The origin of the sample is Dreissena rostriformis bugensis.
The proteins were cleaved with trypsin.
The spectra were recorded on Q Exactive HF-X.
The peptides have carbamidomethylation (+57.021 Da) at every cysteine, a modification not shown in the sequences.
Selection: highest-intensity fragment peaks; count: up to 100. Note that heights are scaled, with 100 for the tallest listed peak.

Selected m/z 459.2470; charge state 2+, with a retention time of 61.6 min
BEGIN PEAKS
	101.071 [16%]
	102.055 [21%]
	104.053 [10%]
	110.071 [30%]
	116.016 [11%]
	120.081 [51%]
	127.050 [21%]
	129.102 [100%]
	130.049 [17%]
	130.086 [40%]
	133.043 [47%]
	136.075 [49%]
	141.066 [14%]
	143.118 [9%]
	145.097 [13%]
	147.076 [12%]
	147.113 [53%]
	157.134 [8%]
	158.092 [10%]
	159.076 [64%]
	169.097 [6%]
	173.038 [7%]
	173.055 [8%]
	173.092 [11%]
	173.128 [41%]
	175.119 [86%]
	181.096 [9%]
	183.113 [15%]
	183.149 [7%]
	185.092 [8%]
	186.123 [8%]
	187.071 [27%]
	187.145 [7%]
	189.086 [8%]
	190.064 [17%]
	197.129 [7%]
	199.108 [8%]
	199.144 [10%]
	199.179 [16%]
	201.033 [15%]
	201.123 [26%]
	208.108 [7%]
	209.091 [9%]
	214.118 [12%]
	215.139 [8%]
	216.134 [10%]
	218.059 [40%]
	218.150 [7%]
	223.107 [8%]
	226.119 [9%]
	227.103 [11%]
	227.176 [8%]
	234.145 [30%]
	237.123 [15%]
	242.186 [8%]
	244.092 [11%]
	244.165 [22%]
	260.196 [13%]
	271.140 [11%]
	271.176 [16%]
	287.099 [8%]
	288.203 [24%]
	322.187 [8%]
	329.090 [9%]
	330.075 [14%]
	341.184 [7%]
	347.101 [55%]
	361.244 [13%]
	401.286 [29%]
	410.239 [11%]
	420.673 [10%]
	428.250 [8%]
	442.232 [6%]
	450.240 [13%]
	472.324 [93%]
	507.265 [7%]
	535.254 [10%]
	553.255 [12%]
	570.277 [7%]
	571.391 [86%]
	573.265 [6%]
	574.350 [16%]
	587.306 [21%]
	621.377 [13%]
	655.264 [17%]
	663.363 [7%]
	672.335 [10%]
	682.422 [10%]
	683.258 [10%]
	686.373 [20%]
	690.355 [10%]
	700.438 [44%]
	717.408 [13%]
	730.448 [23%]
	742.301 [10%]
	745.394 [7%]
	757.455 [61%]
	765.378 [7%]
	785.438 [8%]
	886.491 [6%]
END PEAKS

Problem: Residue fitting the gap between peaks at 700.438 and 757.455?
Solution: A gap of 57.017 fits glycine (G), residue mass 57.021.

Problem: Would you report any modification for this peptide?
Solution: No modifications to list.

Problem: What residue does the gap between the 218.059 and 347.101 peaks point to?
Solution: Spacing 129.042 -> glutamate (E), residue mass 129.043.

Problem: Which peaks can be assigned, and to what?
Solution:
102.06	immonium E
133.04	a1
158.09	y1-NH3
175.12	y1
190.06	a2
218.06	b2
271.18	y2-NH3
288.20	y2
329.09	b3-H2O
347.10	b3
401.29	y3
450.24	p-H2O^2+
472.32	y4
571.39	y5
682.42	y6-H2O
700.44	y6
757.46	y7

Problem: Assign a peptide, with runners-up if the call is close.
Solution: CGEVALIR (prob. 0.99)

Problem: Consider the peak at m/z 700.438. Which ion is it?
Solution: The ion y6 accounts for m/z 700.438: the last 6 residues (EVALIR), charge 1+.